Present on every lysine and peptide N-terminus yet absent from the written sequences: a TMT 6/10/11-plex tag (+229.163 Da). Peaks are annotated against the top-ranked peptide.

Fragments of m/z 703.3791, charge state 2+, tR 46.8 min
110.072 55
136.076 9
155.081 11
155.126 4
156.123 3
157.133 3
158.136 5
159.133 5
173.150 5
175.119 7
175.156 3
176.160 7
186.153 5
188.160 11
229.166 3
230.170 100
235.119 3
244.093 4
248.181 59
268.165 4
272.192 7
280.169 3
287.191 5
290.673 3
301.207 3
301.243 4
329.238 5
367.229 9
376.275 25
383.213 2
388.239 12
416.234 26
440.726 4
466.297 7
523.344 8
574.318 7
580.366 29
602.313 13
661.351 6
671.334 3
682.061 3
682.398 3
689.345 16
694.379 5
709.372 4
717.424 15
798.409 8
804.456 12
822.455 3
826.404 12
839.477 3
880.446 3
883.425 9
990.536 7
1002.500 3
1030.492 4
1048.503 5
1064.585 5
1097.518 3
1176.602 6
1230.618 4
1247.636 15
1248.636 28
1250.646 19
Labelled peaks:
m/z 110.072: imm H
m/z 230.170: whole tag
m/z 287.191: b1
m/z 376.275: y1
m/z 388.239: a2
m/z 416.234: b2
m/z 523.344: y2
m/z 574.318: a3
m/z 580.366: y3
m/z 602.313: b3
m/z 661.351: a4
m/z 671.334: b4-H2O
m/z 689.345: b4
m/z 694.379: prec-H2O²⁺
m/z 717.424: y4
m/z 798.409: a5
m/z 804.456: y5
m/z 826.404: b5
m/z 883.425: b6
m/z 990.536: y6
m/z 1002.500: a7
m/z 1030.492: b7
Potential peptides:
#1 GEWSHGFK | confident, 99%
PTMs: only the fixed ones; Calculated mass: 1404.7556 Da; Error: -8.5 ppm; Cleavages seen: 7 of 7; Protein match: Junctophilin (JPH1, A0A9L0SD85); Observed mass: 1404.744 Da

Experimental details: The sample derives from Equus caballus. Experimental condition: strain: Warmblood; material: gluteus medius muscle; mixed groups: myofibrillar myopathy and control horses in one TMT10 set; extract: RIPA buffer protein extract, tryptic peptides. Proteins were proteolysed with trypsin. Acquisition instrument: Q Exactive HF.